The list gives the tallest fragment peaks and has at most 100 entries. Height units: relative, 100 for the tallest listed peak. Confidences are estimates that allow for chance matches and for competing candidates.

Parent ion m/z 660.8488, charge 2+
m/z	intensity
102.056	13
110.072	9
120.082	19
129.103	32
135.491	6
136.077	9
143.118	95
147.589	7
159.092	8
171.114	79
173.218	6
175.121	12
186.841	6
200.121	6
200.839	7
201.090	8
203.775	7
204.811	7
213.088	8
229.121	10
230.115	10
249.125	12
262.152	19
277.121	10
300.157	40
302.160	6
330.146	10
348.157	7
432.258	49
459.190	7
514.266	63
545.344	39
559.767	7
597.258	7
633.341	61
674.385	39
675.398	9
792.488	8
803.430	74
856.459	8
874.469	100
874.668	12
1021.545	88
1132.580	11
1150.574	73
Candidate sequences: {"AVEFAEELGISR": "very strong"}
Modified residues: none | Monoisotopic mass: 1319.6721 Da | Matched intensity: 72% | Cleavages seen: 9 of 11 | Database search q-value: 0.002 | Residues the ladder does not order: A1-V2, G9-I10
Explained peaks:
175.121,y1
262.152,y2
432.258,y4
545.344,y5
674.385,y6
803.430,y7
874.469,y8
1021.545,y9
1150.574,y10
171.114,b2
300.157,b3
856.459,y8-H2O
1132.580,y10-H2O
143.118,a2
229.121,int(VE)
249.125,int(EF-CO)
277.121,int(EF)
330.146,int(EFA-H2O)
348.157,int(EFA)
102.056,immonium E
120.082,immonium F

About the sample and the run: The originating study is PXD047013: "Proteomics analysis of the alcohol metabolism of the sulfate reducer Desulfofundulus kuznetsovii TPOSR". Species sampled: Desulfofundulus sp. TPOSR. Recorded for this sample: strain: TPOSR (DSM 110707); genome: GCF_011393055.1; material: cells; treatment: methanol (20 mM) as electron donor; time: mid-exponential phase. Peptides were produced with trypsin as the protease. The instrument in this experiment was Orbitrap Exploris 480; ions were fragmented by HCD.